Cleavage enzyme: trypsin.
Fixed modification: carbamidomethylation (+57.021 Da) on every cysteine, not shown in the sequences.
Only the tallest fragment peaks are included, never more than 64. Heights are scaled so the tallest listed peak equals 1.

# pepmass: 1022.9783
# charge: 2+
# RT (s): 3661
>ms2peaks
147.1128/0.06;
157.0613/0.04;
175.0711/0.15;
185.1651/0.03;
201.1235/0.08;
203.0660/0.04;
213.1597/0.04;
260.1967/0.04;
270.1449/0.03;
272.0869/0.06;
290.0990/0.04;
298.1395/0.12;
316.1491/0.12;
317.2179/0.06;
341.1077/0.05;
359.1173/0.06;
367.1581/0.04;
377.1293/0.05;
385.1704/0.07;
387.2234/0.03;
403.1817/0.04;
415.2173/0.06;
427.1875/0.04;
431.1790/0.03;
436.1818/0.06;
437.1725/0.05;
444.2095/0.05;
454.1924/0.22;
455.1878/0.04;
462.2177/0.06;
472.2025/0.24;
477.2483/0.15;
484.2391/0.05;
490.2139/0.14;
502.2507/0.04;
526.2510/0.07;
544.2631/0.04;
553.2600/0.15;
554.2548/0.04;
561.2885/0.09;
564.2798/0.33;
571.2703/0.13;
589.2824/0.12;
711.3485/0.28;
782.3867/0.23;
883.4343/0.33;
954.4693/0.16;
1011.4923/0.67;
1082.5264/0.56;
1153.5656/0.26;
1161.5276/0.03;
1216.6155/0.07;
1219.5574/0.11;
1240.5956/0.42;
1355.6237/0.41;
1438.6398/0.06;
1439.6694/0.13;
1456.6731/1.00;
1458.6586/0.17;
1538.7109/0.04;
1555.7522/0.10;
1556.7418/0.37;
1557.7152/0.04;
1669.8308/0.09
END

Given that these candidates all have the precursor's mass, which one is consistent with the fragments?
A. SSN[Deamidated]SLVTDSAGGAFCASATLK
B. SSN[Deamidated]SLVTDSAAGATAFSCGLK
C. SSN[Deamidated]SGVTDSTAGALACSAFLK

Answer: B
b and y ions matched in the spectrum: 13 for A, 21 for B and 5 for C.

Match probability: 99%
Annotation: {"147.1128": "y1", "260.1967": "y2", "317.2179": "y3", "477.2483": "y4", "564.2798": "y5", "711.3485": "y6", "782.3867": "y7", "883.4343": "y8", "954.4693": "y9", "1011.4923": "y10", "1082.5264": "y11", "1153.5656": "y12", "1240.5956": "y13", "1355.6237": "y14", "1456.6731": "y15", "1555.7522": "y16", "175.0711": "b2", "290.0990": "b3", "377.1293": "b4", "490.2139": "b5", "589.2824": "b6", "1538.7109": "y16-NH3", "157.0613": "b2-H2O", "272.0869": "b3-H2O", "359.1173": "b4-H2O", "472.2025": "b5-H2O", "571.2703": "b6-H2O", "462.2177": "a5", "561.2885": "a6", "185.1651": "internal LV-CO", "201.1235": "internal SL", "203.0660": "internal SN[Deamidated]", "213.1597": "internal LV", "298.1395": "internal N[Deamidated]SL-H2O", "316.1491": "internal N[Deamidated]SL", "403.1817": "internal SN[Deamidated]SL", "415.2173": "internal N[Deamidated]SLV"}